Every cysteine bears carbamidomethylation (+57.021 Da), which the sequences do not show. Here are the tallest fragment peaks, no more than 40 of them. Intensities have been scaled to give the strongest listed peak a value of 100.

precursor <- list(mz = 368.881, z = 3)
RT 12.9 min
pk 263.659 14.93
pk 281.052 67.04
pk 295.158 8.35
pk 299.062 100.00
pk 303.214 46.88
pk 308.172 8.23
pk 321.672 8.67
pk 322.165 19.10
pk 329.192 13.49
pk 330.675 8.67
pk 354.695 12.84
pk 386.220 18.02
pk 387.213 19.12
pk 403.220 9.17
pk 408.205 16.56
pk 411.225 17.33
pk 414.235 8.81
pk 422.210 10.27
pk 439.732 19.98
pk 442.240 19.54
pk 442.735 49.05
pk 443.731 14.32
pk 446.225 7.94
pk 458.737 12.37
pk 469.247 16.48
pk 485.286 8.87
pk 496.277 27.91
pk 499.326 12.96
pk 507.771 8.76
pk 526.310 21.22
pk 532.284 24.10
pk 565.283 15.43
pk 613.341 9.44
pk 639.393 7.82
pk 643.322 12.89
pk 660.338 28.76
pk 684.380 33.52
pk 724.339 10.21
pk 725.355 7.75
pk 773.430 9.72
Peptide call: LLGHAQVGPGR (99%)
Formula: C48H81N17O13
Monoisotopic mass: 1103.6200 Da
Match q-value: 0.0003
Observed mass: 1103.621 Da
Assignments: 329.19 (y3), 386.22 (y4), 411.23 (y8++), 439.73 (y9++), 485.29 (y5), 496.28 (y10++), 613.34 (y6), 684.38 (y7)

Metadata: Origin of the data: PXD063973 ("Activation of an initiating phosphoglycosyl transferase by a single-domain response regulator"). Sample origin: Myxococcus xanthus DK 1622. Recorded for this sample: strain: DK1622 background; material: cells. The proteins were cleaved with trypsin. The instrument was Orbitrap Exploris 480, and the fragmentation method was HCD.